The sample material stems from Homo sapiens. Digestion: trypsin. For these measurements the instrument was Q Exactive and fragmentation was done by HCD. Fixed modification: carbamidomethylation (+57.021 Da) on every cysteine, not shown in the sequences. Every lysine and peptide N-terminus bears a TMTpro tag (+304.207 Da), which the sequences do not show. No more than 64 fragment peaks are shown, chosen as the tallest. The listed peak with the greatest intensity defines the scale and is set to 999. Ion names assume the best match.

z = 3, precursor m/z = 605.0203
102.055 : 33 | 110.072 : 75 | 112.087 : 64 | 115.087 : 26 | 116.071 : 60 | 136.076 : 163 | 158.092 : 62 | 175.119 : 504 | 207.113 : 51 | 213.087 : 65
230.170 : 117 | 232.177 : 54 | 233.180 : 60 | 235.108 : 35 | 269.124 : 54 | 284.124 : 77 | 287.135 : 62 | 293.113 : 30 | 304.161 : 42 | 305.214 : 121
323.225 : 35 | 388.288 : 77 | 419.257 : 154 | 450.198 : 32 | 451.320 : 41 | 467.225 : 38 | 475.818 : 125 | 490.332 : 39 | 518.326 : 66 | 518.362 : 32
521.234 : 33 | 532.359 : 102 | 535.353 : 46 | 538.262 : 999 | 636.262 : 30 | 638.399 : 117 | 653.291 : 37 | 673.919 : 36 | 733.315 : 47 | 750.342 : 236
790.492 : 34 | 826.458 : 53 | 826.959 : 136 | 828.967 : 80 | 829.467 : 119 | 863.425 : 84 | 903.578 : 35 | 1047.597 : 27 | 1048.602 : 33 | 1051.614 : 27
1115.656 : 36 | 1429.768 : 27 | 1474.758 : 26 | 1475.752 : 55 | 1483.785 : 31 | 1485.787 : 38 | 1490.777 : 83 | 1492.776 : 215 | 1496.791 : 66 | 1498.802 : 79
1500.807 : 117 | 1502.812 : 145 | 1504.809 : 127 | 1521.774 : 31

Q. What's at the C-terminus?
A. Arginine [R].

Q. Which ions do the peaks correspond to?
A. 175.119: y1 | 304.161: y2 | 467.225: y3 | 538.262: y4 | 653.291: y5 | 750.342: y6 | 863.425: y7 | 419.257: b1 | 518.326: b2 | 475.818: b3++ | 532.359: b4++ | 638.399: b6++ | 673.919: b7++ | 158.092: y1-NH3 | 287.135: y2-NH3 | 450.198: y3-NH3 | 521.234: y4-NH3 | 636.262: y5-NH3 | 733.315: y6-NH3 | 490.332: a2 | 207.113: internal-AY-CO | 213.087: internal-PD | 235.108: internal-AY | 284.124: internal-PDA | 293.113: internal-YE | 102.055: immonium E | 112.087: immonium R-NH3 | 136.076: immonium Y | 305.214: cleaved tag

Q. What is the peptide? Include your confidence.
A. NVKLPDAYER (prob. 0.99)